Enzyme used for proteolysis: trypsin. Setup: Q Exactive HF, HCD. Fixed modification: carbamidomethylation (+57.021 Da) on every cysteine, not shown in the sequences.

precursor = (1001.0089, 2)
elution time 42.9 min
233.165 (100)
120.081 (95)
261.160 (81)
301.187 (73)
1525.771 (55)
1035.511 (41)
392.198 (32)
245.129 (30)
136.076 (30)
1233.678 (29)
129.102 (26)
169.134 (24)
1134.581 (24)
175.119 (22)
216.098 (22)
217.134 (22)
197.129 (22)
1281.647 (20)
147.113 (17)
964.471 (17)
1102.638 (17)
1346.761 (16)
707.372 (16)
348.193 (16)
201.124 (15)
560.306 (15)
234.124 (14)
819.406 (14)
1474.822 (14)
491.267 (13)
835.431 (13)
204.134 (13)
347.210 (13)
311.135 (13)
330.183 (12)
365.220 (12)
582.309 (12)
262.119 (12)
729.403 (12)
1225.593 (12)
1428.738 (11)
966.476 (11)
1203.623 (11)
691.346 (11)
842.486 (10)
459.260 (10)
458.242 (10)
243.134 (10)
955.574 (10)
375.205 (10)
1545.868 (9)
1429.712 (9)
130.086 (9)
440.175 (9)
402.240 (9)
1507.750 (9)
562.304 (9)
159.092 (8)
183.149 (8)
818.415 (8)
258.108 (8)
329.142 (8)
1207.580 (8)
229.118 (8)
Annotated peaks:
- 147.113: y1 +K
- 204.134: y2 +G
- 301.187: y3 +P
- 402.240: y4 +T
- 459.260: y5 +G
- 560.306: y6 +T
- 707.372: y7 +F
- 835.431: y8 +Q
- 964.471: y9 +E
- 1035.511: y10 +A
- 1134.581: y11 +V
- 1281.647: y12 +F
- 1525.771: y14 +PF
- 261.160: b2 +FL
- 348.193: b3 +S
- 129.102: y1-H2O
- 130.086: y1-NH3
- 1507.750: y14-H2O
- 330.183: b3-H2O
- 458.242: b4-H2O
- 233.165: a2
- 201.124: internal LS
- 216.098: internal SQ
- 217.134: internal PF-CO
- 245.129: internal PF
- 258.108: internal EQ
- 392.198: internal PFF
- 491.267: internal PFFV
- 562.304: internal PFFVA
- 691.346: internal PFFVAE
- 120.081: Imm-F
Peptide matches:
1) FLSQPFFVAEQFTGTPGK: 0.99
Precursor mass error: -0.6 ppm
Intensity explained: 66%
Bonds covered: 15 of 17
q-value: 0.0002